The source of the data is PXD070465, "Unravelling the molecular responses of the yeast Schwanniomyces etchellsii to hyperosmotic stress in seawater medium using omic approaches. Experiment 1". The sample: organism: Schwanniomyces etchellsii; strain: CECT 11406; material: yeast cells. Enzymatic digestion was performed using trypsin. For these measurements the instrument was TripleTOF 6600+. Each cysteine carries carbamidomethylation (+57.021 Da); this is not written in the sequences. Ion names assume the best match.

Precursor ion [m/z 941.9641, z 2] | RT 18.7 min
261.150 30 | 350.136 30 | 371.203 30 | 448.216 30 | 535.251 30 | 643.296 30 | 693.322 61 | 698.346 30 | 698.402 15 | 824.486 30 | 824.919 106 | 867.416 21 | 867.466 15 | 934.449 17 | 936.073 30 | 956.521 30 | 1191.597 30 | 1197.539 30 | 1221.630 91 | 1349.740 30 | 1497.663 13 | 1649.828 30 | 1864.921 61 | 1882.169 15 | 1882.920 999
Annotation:
448.216 → y3+
535.251 → y4+
693.322 → y6+
1221.630 → y11+
824.919 → y15++
1882.920 → precursor+
Rank 1: FSPSDKTNTVISASWDK, strong
Mods: none
Calculated monoisotopic mass: 1881.9109 Da
Bonds covered: 5 of 16
Neutral mass: 1881.914 Da
Order not shown by the fragments: F1-S2, P3-K6, T7-I11, S12-A13, W15-K17